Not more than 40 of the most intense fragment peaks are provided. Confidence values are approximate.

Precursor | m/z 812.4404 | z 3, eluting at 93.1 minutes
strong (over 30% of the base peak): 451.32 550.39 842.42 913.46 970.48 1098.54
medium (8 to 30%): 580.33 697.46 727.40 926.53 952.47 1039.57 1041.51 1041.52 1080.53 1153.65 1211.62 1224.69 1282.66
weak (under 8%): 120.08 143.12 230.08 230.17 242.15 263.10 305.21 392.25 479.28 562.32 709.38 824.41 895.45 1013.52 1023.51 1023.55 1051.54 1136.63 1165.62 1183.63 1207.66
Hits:
- (tmtpro)-SSTFDAGAGIALNDNFVK(tmtpro), 0.99
Error: +0.2 ppm | Matched intensity: 93% | Cleavages seen: 15 of 17 | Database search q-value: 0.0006 | Precursor neutral mass: 2434.299 Da | Specificity: one end was not made by the enzyme | Order not fixed by the main ion series: L12-N13, D14-N15
Fragment annotation: 1098.54 b9 | 970.48 b7 | 451.32 y1 | 842.42 b5 | 550.39 y2 | 913.46 b6 | 1041.52 b8 | 1211.62 b10 | 697.46 y3 | 580.33 b3 | 1282.66 b11 | 952.47 b7-H2O | 727.40 b4 | 926.53 y5 | 1080.53 b9-H2O | 1224.69 y8 | 1153.65 y7 | 120.08 Imm-F | 1023.55 y6-NH3 | 1183.63 a10 | 709.38 b4-H2O | 1207.66 y8-NH3 | 824.41 b5-H2O | 562.32 b3-H2O | 1013.52 a8 | 305.21 cleaved tag | 230.08 int ND | 895.45 b6-H2O | 1136.63 y7-NH3 | 263.10 int FD | 1023.51 b8-H2O | 392.25 b1 | 479.28 b2 | 242.15 int AGI

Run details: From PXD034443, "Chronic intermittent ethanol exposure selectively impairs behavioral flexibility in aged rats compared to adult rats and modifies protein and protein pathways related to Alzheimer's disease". In terms of species, the sample is from Rattus norvegicus. Recorded for this sample: material: hippocampus; time: young adult (8 weeks old at start); tmt mix: ethanol gavage and water gavage rats; fraction: 3. The proteins had been digested by trypsin. Measurements were performed with Q Exactive HF as the instrument.